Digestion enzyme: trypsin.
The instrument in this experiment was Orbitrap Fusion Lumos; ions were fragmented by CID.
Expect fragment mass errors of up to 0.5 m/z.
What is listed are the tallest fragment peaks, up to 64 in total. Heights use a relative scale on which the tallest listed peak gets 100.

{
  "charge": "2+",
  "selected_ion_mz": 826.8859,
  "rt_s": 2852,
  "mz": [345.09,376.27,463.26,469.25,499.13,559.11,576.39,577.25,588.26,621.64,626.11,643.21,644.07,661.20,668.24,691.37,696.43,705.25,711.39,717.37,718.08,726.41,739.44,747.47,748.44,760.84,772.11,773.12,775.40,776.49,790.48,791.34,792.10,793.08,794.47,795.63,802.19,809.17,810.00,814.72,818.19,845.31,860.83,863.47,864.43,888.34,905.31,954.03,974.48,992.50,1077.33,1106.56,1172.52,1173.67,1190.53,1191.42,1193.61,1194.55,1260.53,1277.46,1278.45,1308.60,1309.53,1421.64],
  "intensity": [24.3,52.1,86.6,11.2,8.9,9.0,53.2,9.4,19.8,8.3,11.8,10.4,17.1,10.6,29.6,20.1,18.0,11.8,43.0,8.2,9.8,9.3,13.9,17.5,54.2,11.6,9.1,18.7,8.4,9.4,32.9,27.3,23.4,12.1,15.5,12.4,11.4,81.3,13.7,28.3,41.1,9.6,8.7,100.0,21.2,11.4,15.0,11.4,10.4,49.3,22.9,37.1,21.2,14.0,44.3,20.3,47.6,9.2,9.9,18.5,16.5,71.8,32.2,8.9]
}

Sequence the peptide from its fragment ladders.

With a charge of 2+, the precursor at m/z 826.8859 amounts to 1651.757 Da as a neutral molecule.

Here is the y series, read from the C-terminus and starting from water plus a proton (19.018):
y1 376.27: +357.25 = K(+229.16)
y2 463.26: +86.99 = S
y3 576.39: +113.13 = L/I
y4 691.37: +114.98 = D
y5 748.44: +57.07 = G
y6 863.47: +115.03 = D
y7 992.50: +129.03 = E
y8 1106.56: +114.06 = N
y9 1193.61: +87.05 = S
y10 1308.60: +114.99 = D
y11 1421.64: +113.04 = L/I
From: last y ion; to: whole peptide (MH+); difference: 231.12 = a gap that may be A + C(+57.02) (this step gives no order)

b ladder from the N-terminus, baseline proton = 1.007:
b? 345.09: +344.08 = an unassigned stretch
b? 661.20: +316.11 = a gap that may be C(+57.02) + R (this step gives no order)
b? 905.31: +244.11 = a gap that may be D + E, or F + P, or L/I + M, or M(+15.99) + P (this step gives no order)
b? 1077.33: +172.02 = a gap that may be A + T, or D + G (this step gives no order)
b? 1190.53: +113.20 = L/I
b? 1277.46: +86.93 = S
Delta (MH+ - H2O - last b): 357.29 = K(+229.16)

Combined: [231.12 Da]LDSNEDGDLSK(+229.16). These steps give only the mass of each gap. Each L may be isoleucine.

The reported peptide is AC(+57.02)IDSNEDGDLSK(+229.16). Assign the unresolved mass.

231.12 = AC(+57.02) (calculated 231.068)
Calculated mass 1651.756 Da; observed 1651.757 Da.

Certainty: 99%
Peak assignments:
* 376.27 = y1 +K(+229.16)
* 463.26 = y2 +S
* 576.39 = y3 +L
* 691.37 = y4 +D
* 748.44 = y5 +G
* 863.47 = y6 +D
* 992.50 = y7 +E
* 1106.56 = y8 +N
* 1193.61 = y9 +S
* 1308.60 = y10 +D
* 1421.64 = y11 +I
* 711.39 = y11^2
* 345.09 = b3 +AC(+57.02)I
* 661.20 = b6 +DSN
* 905.31 = b8 +ED
* 1077.33 = b10 +GD
* 1190.53 = b11 +L
* 1277.46 = b12 +S
* 974.48 = y7-H2O
* 643.21 = b6-H2O
* 888.34 = b8-NH3
* 1172.52 = b11-H2O
* 1260.53 = b12-NH3
* 818.19 = precursor-H2O^2
* 577.25 = y3+i
* 864.43 = y6+i
* 1173.67 = b11-H2O+i
* 1191.42 = b11+i
* 1194.55 = y9+i
* 1278.45 = b12+i
* 1309.53 = y10+i